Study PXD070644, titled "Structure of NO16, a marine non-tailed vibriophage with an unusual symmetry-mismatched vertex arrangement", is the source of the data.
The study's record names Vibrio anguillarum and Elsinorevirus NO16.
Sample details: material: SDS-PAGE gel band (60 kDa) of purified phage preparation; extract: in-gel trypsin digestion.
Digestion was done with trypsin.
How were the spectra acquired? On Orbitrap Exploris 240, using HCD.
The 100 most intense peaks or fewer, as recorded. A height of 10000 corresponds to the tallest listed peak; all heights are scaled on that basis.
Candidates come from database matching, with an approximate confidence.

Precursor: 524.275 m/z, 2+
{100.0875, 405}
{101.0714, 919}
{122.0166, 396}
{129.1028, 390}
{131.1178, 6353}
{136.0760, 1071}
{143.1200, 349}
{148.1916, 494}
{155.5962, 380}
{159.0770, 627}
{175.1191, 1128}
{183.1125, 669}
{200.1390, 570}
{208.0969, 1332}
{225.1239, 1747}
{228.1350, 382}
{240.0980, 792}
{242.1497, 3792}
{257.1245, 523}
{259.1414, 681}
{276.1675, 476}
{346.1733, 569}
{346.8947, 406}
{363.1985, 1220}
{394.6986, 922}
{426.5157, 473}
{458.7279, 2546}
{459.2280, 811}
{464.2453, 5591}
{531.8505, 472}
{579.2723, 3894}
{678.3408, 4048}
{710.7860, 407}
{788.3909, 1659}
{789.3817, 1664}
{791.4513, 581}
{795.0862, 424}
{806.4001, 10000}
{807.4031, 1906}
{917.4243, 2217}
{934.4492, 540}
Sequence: LQQVDTSTR 0.99
PTMs: none
Bonds covered: 8 of 8
Protein match: Keratin, type II cytoskeletal 1 (KRT1, P04264)
Location: 215-223
Stretches of unproven order: none
Fragment annotation:
101.0714 Imm-Q
175.1191 y1
200.1390 int. QV-CO
225.1239 b2-NH3
228.1350 int. QV
242.1497 b2
257.1245 int. QQ
259.1414 y2-NH3
276.1675 y2
346.1733 y3-NH3
363.1985 y3
394.6986 y7-H2O(2+)
458.7279 y8-H2O(2+)
459.2280 y8-H2O(2+)+i
464.2453 y4
579.2723 y5
678.3408 y6
788.3909 y7-H2O
806.4001 y7
807.4031 y7+i
917.4243 y8-NH3
934.4492 y8